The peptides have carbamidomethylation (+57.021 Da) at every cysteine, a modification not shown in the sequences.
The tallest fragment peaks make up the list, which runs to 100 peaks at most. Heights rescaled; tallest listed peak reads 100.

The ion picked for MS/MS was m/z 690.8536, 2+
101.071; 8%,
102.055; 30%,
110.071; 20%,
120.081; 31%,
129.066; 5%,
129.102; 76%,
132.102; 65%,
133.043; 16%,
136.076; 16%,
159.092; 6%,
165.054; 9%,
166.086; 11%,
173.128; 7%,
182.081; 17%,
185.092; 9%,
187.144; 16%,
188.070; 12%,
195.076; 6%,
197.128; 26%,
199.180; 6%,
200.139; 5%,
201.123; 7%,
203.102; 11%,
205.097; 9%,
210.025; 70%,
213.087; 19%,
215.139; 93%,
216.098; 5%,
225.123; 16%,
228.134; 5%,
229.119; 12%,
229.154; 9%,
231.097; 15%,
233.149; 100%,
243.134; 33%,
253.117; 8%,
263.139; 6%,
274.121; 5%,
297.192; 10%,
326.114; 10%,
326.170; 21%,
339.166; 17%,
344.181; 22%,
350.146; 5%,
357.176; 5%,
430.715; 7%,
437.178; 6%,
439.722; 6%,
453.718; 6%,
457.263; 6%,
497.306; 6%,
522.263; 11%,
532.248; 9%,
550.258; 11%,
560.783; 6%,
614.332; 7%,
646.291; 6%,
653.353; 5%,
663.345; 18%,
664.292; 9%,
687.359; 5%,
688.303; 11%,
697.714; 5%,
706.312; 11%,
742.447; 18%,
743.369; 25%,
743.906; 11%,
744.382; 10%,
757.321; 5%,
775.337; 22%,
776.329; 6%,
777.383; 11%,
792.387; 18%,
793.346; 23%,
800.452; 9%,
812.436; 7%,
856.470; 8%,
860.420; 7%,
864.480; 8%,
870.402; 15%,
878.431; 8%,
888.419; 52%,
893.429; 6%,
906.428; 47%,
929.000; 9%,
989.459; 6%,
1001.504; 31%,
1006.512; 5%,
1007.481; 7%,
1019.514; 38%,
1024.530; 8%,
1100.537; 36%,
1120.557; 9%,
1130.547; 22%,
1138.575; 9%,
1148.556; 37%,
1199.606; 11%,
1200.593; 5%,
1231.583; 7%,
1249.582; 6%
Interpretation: EINPDHSIIETL
Confidence: high
Modified residues: none
Precursor mass error: -0.4 ppm
Share of listed intensity explained: 54%
Cleavages seen: 8 of 11
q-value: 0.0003
Assigned peaks: a1 at 102.055, Imm-H at 110.071, y1 at 132.102, internal SI-CO at 173.128, internal PD-CO at 185.092, internal IN-CO at 200.139, internal SI at 201.123, internal ET-CO at 203.102, internal PD at 213.087, a2 at 215.139, b2-H2O at 225.123, internal IN at 228.134, internal ET at 231.097, y2 at 233.149, b2 at 243.134, b3-H2O at 339.166, y3-H2O at 344.181, internal PDH at 350.146, b3 at 357.176, internal PDHS at 437.178, b8(2+) at 453.718, y4-H2O at 457.263, internal PDHSI at 550.258, y10-H2O(2+) at 560.783, internal PDHSII at 663.345, b6-H2O at 688.303, b6 at 706.312, b7-H2O at 775.337, b7 at 793.346, a8 at 878.431, b8-H2O at 888.419, b8 at 906.428, b9-H2O at 1001.504, y9-H2O at 1006.512, b9 at 1019.514, y9 at 1024.530, y10-H2O at 1120.557, b10-H2O at 1130.547, y10 at 1138.575, b10 at 1148.556, b11-H2O at 1231.583

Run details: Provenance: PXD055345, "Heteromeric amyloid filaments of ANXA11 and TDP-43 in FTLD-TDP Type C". Organism of origin: Homo sapiens. Sample details: material: prefrontal cortex, sarkosyl-insoluble filament extract; clinical group: FTLD-TDP type C; extract: sarkosyl-insoluble, chymotrypsin digest; fraction: 1. Peptides were generated by digestion with chymotrypsin. MS/MS on Q Exactive Plus, fragmentation by HCD.